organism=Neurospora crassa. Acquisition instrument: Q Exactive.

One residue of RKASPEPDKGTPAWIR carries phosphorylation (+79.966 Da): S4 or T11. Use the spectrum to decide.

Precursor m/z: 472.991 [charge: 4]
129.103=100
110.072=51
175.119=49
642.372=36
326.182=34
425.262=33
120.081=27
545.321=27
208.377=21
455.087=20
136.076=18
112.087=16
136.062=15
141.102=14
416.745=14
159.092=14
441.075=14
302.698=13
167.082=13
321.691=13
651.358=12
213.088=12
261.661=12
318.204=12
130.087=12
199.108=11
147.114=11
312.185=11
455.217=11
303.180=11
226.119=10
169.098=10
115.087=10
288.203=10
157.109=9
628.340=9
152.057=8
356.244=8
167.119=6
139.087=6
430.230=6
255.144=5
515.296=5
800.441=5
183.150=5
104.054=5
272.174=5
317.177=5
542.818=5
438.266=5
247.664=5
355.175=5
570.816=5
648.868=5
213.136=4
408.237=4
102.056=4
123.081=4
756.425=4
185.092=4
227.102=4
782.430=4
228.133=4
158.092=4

Modified at S4: RKAS[Phospho]PEPDKGTPAWIR. There is a fit between y10^2 at 570.816 and y7 at 800.441 and S4, and none between y10^2 at 570.816 and y7 at 800.441 and T11.

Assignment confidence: near certain
Peak identities: 102.056 is E immonium; 112.087 is R-NH3 immonium; 157.109 is y1-H2O; 158.092 is y1-NH3; 159.092 is W immonium; 175.119 is y1; 213.136 is b4-H3PO4^2; 261.661 is b5-H3PO4^2; 288.203 is y2; 321.691 is y5^2; 326.182 is b6-H3PO4^2; 355.175 is PAW internal; 356.244 is b3; 425.262 is b4-H3PO4; 545.321 is y4; 570.816 is y10^2; 642.372 is y5; 651.358 is b6-H3PO4; 782.430 is y7-H2O; 800.441 is y7